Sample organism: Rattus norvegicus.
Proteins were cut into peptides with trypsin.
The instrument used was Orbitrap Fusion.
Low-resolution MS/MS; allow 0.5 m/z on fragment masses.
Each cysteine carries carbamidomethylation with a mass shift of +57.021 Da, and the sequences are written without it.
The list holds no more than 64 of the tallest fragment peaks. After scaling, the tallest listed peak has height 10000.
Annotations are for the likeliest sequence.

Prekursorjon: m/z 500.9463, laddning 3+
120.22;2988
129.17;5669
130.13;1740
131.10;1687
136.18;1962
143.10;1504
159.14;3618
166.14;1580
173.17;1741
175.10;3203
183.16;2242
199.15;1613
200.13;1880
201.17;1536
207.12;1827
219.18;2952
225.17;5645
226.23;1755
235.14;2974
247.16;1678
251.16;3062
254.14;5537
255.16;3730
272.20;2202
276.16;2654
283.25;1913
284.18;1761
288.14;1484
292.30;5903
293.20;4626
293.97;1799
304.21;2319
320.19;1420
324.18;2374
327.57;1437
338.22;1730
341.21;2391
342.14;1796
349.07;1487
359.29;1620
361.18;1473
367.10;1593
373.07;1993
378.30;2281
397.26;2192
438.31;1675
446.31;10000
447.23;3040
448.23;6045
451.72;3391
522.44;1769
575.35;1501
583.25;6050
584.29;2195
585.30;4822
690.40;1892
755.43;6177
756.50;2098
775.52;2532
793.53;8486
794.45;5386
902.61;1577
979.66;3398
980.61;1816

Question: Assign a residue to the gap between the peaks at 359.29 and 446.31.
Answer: Difference 87.02, in line with serine (S) (residue mass 87.03).

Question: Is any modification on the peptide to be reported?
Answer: No, none to report.

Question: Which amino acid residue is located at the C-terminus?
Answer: Arginine, i.e. R.

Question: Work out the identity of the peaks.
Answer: 159.14 b2, 175.10 y1, 254.14 y2-H2O or b3-H2O, 272.20 y2 or b3, 327.57 y9+++, 341.21 y3-H2O, 359.29 y3, 397.26 y7++, 446.31 y4, 447.23 y4 isotope, 522.44 b5, 583.25 y5, 584.29 y5 isotope, 793.53 y7, 794.45 y7 isotope, 979.66 y9, 980.61 y9 isotope

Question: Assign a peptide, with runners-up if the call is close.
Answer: ASLLHSVPLHSSPR - very high

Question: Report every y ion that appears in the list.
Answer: y1, y3, y4, y5, y7 and y9.

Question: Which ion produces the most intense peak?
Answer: The peak at m/z 446.31 is the ion y4, which here means the last 4 residues (SSPR), charge 1+.

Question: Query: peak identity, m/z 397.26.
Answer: m/z 397.26 is assigned as y7++, that is, the last 7 residues (PLHSSPR), charge 2+.

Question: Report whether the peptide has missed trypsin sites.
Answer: No site was missed.